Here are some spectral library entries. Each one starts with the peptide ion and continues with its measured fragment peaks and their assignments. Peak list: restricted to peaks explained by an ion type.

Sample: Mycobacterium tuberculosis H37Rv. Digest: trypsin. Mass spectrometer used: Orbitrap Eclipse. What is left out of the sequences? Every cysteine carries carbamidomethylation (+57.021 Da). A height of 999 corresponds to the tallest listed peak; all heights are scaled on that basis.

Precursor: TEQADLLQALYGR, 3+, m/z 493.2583
136.076 257 imm(Y)
175.119 246 y1
203.103 129 a2
231.098 121 b2
232.141 212 y2
300.156 77 ADL internal
315.131 134 QAD internal
359.157 88 b3
395.205 550 y3
508.290 562 y4
527.212 104 b5-H2O
545.222 192 b5
579.327 999 y5
630.314 77 a6
640.293 172 b6-H2O
658.309 348 b6
690.362 313 y6-NH3
707.386 711 y6
771.386 82 b7
How sure: 99%

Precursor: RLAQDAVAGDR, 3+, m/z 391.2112
112.087 46 imm(R-NH3)
157.108 36 y1-H2O
158.092 176 y1-NH3
175.119 794 y1
244.093 150 AGD internal
270.193 68 b2
272.139 74 y2-H2O
313.240 45 a3
330.143 103 y3-NH3
341.230 194 b3
347.168 246 y3
401.182 59 y4-NH3
418.206 645 y4
441.294 58 a4
469.288 173 b4
517.277 195 y5
567.291 150 b5-NH3
584.318 999 b5
655.356 257 b6
How sure: 99%

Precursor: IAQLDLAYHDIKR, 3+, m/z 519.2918
110.071 171 imm(H)
136.076 208 imm(Y)
157.133 676 a2
175.119 667 y1
185.129 453 b2
200.103 460 AQ internal
201.123 236 LD-CO internal
229.119 230 LD internal
313.188 211 b3
334.697 362 y5^2+
416.228 268 y6^2+
416.300 487 y3
451.748 448 y7^2+
508.288 421 y8^2+
531.326 481 y4
565.804 502 y9^2+
622.346 666 y10^2+
668.387 871 y5
677.368 355 y11-H2O^2+
677.867 825 y11-NH3^2+
686.372 232 y11^2+
721.894 465 y12^2+
722.396 496 y12^2+ isotope
831.449 999 y6
902.486 941 y7
1015.569 508 y8
1130.600 651 y9
1243.680 318 y10
How sure: 99%

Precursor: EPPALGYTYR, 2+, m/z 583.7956
136.076 426 imm(Y)
141.103 204 PA-CO internal
158.093 78 y1-NH3
169.097 243 PA internal
175.119 367 y1
199.108 262 a2
209.093 234 b2-H2O
242.149 98 ALG internal
306.145 289 b3-H2O
377.182 213 b4-H2O
439.231 113 y3
470.746 153 y8^2+
519.277 201 y9^2+
602.293 179 y4
659.316 944 y5
772.401 606 y6
825.420 84 y7-H2O
843.442 321 y7
940.489 999 y8
How sure: 99%

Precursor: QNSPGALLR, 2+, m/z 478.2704
127.086 35 PG-CO internal
155.081 39 PG internal
158.093 40 y1-NH3
175.119 271 y1
225.099 160 b2-H2O
226.082 216 b2-NH3
226.120 58 PGA internal
243.109 61 b2
271.178 32 y2-NH3
288.203 124 y2
312.131 87 b3-H2O
313.114 61 b3-NH3
313.703 382 y6^2+
330.142 71 b3
339.201 51 PGAL internal
401.287 158 y3
469.266 304 prec-H2O^2+
472.326 147 y4
529.347 542 y5
609.371 41 y6-NH3
626.400 999 y6
650.327 57 b7-H2O
713.432 476 y7
827.474 145 y8
How sure: 99%